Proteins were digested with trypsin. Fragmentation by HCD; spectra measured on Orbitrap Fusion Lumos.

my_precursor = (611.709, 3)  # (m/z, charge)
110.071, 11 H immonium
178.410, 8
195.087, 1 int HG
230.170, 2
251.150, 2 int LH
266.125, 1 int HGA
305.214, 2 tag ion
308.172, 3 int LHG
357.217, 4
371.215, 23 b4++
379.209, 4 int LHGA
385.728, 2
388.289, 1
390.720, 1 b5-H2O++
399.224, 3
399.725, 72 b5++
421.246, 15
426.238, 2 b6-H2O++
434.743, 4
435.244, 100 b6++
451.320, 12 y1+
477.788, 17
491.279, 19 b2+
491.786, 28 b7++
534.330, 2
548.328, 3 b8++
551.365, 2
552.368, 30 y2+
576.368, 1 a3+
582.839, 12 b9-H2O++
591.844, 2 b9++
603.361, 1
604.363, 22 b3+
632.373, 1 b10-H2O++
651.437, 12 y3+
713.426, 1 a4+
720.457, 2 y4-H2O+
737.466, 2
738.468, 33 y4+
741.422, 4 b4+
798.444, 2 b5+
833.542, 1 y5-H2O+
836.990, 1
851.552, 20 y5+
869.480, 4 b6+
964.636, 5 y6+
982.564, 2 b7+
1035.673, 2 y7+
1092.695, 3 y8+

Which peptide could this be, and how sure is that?
[TMTpro]-ADLHGAIISVTK[TMTpro]
Confidence: confident

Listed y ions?
y1, y2, y3, y4, y5, y6, y7 and y8.